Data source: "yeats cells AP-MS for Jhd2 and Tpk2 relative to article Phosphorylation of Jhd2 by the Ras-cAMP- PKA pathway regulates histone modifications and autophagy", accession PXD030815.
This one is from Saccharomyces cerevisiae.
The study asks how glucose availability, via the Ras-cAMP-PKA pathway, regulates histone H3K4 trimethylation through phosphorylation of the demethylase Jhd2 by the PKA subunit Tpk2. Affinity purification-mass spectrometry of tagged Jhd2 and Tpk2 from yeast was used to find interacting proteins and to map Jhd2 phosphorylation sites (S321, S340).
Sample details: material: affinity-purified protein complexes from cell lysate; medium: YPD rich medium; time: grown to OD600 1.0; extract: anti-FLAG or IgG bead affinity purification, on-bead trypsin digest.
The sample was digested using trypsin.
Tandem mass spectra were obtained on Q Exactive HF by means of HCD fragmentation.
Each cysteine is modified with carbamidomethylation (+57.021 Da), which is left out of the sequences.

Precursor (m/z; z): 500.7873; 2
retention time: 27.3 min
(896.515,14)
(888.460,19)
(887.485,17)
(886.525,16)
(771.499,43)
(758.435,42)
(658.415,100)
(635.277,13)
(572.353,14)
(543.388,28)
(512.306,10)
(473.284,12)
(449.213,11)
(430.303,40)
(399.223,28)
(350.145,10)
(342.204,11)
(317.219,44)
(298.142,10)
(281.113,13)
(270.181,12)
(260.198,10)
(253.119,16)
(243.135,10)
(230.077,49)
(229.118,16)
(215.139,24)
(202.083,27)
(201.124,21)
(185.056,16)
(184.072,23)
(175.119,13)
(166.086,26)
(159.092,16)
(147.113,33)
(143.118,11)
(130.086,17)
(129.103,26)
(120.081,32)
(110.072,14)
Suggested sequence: NDIDIIGIK
Confidence in the match: very high, 99%
Chemical formula: C44H77N11O15; Theoretical neutral mass: 999.5601 Da; Precursor mass error: -0.0 ppm; Share of listed intensity explained: 56%; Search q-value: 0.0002; Protein: Hsp90 co-chaperone Cdc37 (CDC37, P06101); Specificity: one end was not made by the enzyme; Residues whose order the peaks leave open: none
What each peak is: 129.103 y1-H2O, 130.086 y1-NH3, 147.113 y1, 201.124 int DI-CO, 202.083 a2, 229.118 int DI, 230.077 b2, 260.198 y2, 317.219 y3, 342.204 int IDI, 399.223 int DIIG, 430.303 y4, 543.388 y5, 658.415 y6, 771.499 y7, 886.525 y8